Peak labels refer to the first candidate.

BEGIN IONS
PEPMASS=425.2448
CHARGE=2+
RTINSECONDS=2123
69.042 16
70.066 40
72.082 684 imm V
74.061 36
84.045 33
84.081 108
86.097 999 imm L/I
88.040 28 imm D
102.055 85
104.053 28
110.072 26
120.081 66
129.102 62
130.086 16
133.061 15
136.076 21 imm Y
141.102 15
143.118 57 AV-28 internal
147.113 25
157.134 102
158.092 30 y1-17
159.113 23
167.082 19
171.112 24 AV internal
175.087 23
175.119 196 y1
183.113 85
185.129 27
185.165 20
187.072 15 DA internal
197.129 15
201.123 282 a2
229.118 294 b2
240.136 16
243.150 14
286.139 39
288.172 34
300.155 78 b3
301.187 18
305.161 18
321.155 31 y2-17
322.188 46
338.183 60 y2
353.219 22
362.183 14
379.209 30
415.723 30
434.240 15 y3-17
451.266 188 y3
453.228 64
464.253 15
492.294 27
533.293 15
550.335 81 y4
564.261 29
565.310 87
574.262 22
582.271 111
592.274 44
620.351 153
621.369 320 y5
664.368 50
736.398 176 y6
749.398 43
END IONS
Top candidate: LDAVIYR
Certainty: 99%
Modifications: none | Explained intensity: 66% | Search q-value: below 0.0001 | Species: Paracoccus denitrificans
Probable second peptide in the scan: VEGAIFGR (2+), giving b3 286.139, y3 379.209, y4 492.294, y6 620.351, y7 749.398

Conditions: The sample analysed here came from Paracoccus denitrificans SD1. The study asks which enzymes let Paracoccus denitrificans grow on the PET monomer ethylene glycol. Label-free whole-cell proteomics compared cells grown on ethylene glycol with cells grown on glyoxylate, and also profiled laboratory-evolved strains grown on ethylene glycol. The digest was prepared with trypsin. Tandem mass spectra were obtained on Orbitrap Exploris 480 by means of HCD fragmentation.